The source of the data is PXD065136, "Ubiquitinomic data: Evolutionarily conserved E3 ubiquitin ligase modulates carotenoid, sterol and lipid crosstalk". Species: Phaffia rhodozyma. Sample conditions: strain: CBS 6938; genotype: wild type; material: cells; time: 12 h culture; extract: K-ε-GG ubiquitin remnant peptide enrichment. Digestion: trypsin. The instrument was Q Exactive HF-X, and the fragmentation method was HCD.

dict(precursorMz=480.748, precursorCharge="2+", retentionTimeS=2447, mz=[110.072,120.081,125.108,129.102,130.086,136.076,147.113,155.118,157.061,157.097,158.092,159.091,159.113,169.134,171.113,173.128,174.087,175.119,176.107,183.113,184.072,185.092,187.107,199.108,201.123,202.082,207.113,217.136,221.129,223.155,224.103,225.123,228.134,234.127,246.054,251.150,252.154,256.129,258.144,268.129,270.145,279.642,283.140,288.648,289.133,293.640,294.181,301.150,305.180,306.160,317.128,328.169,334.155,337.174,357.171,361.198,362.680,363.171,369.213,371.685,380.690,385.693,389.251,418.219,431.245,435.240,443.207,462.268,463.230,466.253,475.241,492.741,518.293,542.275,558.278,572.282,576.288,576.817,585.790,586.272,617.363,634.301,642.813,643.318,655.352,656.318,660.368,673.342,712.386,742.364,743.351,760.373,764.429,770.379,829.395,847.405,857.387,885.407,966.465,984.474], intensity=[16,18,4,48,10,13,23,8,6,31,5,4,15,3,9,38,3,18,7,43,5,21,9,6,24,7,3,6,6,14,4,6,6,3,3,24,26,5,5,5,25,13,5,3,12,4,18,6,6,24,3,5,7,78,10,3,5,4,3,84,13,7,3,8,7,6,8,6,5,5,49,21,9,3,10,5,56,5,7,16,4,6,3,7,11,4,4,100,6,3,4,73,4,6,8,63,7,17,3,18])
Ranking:
* LSSPTGGWR | 99%
PTMs: none
Monoisotopic mass: 959.4825 Da
Backbone bonds with an ion: 8 of 8
Precursor neutral mass: 959.481 Da
Order taken from the database: none
Marked peaks:
175.119  y1
361.198  y2
418.219  y3
475.241  y4
576.288  y5
288.648  y5(2+)
673.342  y6
337.174  y6(2+)
760.373  y7
380.690  y7(2+)
847.405  y8
201.123  b2
158.092  y1-17
558.278  y5-18
279.642  y5-18(2+)
656.318  y6-17
328.169  y6-18(2+)
742.364  y7-18
743.351  y7-17
371.685  y7-18(2+)
829.395  y8-18
183.113  b2-18
270.145  b3-18
173.128  a2
157.097  SP-28 internal
171.113  PT-28 internal
185.092  SP internal
199.108  PT internal
256.129  PTG internal
159.091  imm(W)